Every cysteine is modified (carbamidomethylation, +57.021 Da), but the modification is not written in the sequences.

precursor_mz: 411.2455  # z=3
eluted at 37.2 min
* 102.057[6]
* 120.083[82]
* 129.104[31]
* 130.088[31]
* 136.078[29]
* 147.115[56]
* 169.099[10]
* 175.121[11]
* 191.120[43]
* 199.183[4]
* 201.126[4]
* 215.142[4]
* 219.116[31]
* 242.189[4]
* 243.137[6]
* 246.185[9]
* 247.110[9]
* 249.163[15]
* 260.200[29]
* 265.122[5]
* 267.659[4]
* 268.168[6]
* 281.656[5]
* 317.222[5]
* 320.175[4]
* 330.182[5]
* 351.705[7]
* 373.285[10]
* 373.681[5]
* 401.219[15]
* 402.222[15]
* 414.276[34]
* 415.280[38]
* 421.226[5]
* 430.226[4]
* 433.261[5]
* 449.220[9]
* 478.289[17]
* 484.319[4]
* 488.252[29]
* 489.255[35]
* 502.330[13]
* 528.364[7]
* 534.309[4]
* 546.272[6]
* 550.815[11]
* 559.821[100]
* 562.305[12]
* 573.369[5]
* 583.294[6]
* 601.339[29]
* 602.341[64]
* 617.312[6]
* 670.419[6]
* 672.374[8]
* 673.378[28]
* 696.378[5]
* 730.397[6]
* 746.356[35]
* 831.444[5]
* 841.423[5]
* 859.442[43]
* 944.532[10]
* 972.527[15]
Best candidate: IYREPAEIIK
ID confidence: 99%
Also possible: none in contention
Theoretical neutral mass: 1230.6972 Da
Precursor mass error: +14.1 ppm
Explained intensity: 45%
Bond coverage: 9 of 9
Neutral mass: 1230.715 Da
Peaks accounted for:
ion	m/z
y9^2+	559.821
y1	147.115
b7	859.442
y1-NH3	130.088
y1-H2O	129.104
immonium Y	136.078
y2	260.200
y8^2+	478.289
b8	972.527
a2	249.163
y4	502.330
b4	562.305
y9-H2O^2+	550.815
a8	944.532
y3	373.285
int. YRE	449.220
int. YREP	546.272
b6	730.397
immonium E	102.057
y6	670.419
b5^2+	330.182
b4^2+	281.656
y5	573.369
a7	831.444
b3	433.261
b7-H2O	841.423
y2-H2O	242.189
b7^2+	430.226
b9-H2O^2+	534.309
y4-H2O	484.319
Further peaks fit a co-eluting peptide: FAISPER (2+, m/z 410.23): y1 175.121, b2 219.116, y3 401.219, y4 488.252, y5 601.339, y6 672.374

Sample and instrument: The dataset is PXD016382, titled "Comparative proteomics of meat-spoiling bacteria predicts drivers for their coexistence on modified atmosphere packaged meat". Recorded for this sample: material: bacterial cells; medium: meat simulation medium; time: exponential growth phase. Enzymatic digestion was performed using trypsin. Acquisition: HCD on Q Exactive HF-X.